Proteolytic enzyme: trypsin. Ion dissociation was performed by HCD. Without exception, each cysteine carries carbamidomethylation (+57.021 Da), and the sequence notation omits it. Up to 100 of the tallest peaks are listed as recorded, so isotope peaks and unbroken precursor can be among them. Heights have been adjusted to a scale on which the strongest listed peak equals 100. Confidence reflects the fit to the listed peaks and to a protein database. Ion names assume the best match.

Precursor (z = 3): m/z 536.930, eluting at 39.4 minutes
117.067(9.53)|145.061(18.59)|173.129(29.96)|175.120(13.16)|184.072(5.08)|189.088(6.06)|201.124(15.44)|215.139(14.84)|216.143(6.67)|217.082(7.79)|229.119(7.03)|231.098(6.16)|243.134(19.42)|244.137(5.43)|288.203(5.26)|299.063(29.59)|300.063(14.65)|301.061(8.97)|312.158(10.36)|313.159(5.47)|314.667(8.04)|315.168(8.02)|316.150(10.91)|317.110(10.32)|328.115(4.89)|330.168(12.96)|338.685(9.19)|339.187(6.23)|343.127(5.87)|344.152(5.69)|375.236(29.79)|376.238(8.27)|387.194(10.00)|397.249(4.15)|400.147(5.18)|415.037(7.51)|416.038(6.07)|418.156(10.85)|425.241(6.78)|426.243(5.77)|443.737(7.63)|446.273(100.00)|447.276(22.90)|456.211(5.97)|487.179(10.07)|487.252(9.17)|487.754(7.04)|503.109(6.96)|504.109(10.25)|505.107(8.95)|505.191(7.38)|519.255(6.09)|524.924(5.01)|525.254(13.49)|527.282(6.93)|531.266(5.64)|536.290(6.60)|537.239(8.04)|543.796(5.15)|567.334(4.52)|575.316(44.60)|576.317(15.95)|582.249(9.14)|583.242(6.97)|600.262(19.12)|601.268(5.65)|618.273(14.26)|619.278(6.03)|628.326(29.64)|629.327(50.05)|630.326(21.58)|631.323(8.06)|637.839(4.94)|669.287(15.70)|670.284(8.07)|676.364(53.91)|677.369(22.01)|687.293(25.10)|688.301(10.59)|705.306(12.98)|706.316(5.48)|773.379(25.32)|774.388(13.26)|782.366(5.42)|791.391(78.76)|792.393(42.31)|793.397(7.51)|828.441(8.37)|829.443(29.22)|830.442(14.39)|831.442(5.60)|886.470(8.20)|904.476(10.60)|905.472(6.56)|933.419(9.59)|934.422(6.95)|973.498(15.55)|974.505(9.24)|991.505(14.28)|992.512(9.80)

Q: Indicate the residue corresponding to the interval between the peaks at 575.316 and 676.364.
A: Between the peaks lies a gap of 101.048, matching threonine (T), for which the residue mass is 101.048.

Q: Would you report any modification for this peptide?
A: No, none to report.

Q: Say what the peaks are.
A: 117.07 -> a2, 145.06 -> b2, 173.13 -> internal SI-28, 175.12 -> y1, 184.07 -> b3-18, 189.09 -> internal TS, 201.12 -> internal SI, 217.08 -> internal DT, 229.12 -> internal ID, 231.10 -> internal TE, 288.20 -> y2, 312.16 -> internal IDT-18, 316.15 -> internal SID, 317.11 -> b4, 330.17 -> internal IDT, 338.69 -> y6^2, 339.19 -> y6^2 iso1, 375.24 -> y3, 376.24 -> y3 iso1, 387.19 -> y7-18^2, 400.15 -> b5-18, 418.16 -> b5, 443.74 -> y8-18^2, 446.27 -> y4, 447.28 -> y4 iso1, 487.18 -> b6-18, 487.25 -> y9-18^2, 487.75 -> y9-18^2 iso1, 505.19 -> b6, 543.80 -> y10-18^2, 575.32 -> y5, 576.32 -> y5 iso1, 600.26 -> b7-18, 601.27 -> b7-18 iso1, 618.27 -> b7, 619.28 -> b7 iso1, 637.84 -> y12-18^2, 676.36 -> y6, 677.37 -> y6 iso1, 687.29 -> b8-18, 688.30 -> b8-18 iso1, 705.31 -> b8, 773.38 -> y7-18, 774.39 -> y7-18 iso1, 791.39 -> y7, 792.39 -> y7 iso1, 793.40 -> y7 iso2, 886.47 -> y8-18, 904.48 -> y8, 905.47 -> y8 iso1, 933.42 -> b10, 934.42 -> b10 iso1, 973.50 -> y9-18, 974.51 -> y9-18 iso1, 991.51 -> y9, 992.51 -> y9 iso1

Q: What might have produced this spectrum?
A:
#1 GSGDTSISIDTEASIR (very high, 99%)

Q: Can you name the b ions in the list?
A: b2, b4, b5, b6, b7, b8 and b10.

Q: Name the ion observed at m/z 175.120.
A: The m/z 175.120 peak is y1, meaning the last residue (R), charge 1+.

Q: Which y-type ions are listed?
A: y1, y2, y3, y4, y5, y6, y7, y8 and y9.

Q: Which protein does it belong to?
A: Leucine-rich repeat flightless-interacting protein 1 (LRRFIP1, Q32MZ4), residues 119 to 134.